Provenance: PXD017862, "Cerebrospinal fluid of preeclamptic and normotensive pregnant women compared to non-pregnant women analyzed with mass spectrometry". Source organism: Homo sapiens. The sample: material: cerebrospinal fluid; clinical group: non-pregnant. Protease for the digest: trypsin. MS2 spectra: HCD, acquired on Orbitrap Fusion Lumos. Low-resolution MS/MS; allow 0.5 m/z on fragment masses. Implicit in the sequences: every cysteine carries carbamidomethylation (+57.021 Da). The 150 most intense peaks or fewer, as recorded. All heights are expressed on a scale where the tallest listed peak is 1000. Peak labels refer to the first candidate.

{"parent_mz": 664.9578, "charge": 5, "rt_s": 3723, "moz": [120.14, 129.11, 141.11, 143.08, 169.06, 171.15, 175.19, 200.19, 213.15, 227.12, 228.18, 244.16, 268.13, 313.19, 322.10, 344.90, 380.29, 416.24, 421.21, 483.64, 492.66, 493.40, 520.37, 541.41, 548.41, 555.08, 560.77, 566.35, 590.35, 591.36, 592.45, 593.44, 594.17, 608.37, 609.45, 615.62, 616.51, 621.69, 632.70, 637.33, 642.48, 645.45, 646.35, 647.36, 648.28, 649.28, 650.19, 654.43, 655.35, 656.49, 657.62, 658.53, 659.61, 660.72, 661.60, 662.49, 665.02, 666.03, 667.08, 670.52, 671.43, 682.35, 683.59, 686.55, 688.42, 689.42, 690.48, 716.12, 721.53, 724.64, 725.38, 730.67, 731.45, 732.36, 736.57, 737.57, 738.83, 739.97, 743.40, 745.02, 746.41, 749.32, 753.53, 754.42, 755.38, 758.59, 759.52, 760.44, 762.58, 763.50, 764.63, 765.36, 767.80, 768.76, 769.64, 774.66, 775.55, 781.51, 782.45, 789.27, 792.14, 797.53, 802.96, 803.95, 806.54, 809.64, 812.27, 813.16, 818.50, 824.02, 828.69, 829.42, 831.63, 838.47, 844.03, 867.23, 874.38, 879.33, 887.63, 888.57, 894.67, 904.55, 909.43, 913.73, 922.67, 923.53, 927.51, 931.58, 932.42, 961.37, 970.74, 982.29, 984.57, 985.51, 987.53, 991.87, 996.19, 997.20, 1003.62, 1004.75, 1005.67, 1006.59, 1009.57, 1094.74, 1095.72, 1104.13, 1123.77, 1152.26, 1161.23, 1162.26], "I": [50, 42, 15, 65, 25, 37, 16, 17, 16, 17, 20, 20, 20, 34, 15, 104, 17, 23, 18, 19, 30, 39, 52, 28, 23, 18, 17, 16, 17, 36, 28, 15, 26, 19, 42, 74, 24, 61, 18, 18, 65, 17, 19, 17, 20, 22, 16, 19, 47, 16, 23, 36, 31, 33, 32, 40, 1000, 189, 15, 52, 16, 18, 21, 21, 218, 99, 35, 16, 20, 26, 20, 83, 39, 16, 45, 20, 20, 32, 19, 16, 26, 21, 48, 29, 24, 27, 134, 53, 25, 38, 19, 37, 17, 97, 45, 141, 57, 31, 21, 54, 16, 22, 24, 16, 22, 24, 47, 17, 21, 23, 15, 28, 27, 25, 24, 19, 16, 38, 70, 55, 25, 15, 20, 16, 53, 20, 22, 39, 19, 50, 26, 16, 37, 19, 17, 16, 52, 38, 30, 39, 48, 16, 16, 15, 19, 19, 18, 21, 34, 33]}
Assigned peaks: y(1) +R = 175.19, y(2) +F = 322.10, y(3) +V = 421.21, y(4) +V = 520.37, y(5) +A = 591.36, y(6) +P = 688.42, y(6)^2 = 344.90, y(7) +A = 759.52, y(7)^2 = 380.29, y(8) +Q = 887.63, y(13)^2 = 730.67, b(8) = 984.57, b(15)^2 = 931.58, b(19)^2 = 1161.23, a(5) = 590.35, b(19)-H2O^3 or b(19)-NH3^3 = 768.76, immonium F = 120.14, y(6) isotope = 689.42, y(7) isotope = 760.44, b(8) isotope = 985.51
Best hit: ECSKLPLRITYYHLSFPTNIQAPAVVFR
Match confidence: fairly high, 90%
Modified residues: only the fixed ones
Elemental formula: C154H238N40O40S
Calculated monoisotopic mass: 3319.7540 Da
Cleavages seen: 11 of 27
Protein: Isoform C of Fibulin-1 (FBLN1, P23142-4)
Location: 578-605
Organism: Homo sapiens
Neutral mass: 3319.753 Da
Order taken from the database: E1-R8, I9-S15, F16-N19